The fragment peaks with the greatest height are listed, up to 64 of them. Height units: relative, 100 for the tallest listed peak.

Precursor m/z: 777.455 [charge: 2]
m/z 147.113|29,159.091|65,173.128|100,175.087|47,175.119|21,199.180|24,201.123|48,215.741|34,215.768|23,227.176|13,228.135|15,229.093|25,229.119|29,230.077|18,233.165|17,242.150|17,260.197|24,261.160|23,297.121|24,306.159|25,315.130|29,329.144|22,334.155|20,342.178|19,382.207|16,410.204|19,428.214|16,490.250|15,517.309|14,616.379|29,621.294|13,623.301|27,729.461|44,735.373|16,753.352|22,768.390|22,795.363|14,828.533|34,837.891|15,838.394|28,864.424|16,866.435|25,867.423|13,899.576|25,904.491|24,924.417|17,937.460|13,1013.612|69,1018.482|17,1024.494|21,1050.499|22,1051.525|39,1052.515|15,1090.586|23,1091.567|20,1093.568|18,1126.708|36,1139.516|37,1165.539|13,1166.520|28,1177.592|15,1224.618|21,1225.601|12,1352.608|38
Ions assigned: b3-18 297.121 | b3 315.130 | b4-18 410.204 | b4 428.214 | y4 517.309 | y5 616.379 | y6 729.461 | y7 828.533 | y8 899.576 | y9 1013.612 | y10 1126.708
Top hit: EANLLNAVIVQRLT (99%)
Mods: none
Share of listed intensity explained: 21%
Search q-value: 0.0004
Taxon: Bos taurus
Precursor neutral mass: 1552.895 Da
Stretches of unproven order: E1-N3, Q11-T14

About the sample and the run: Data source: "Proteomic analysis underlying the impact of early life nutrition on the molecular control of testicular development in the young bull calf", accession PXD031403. The sample analysed here came from Bos taurus. The sample: material: testes parenchyma. Proteins were digested with trypsin. Instrument used: Q Exactive. Fragmentation used: HCD.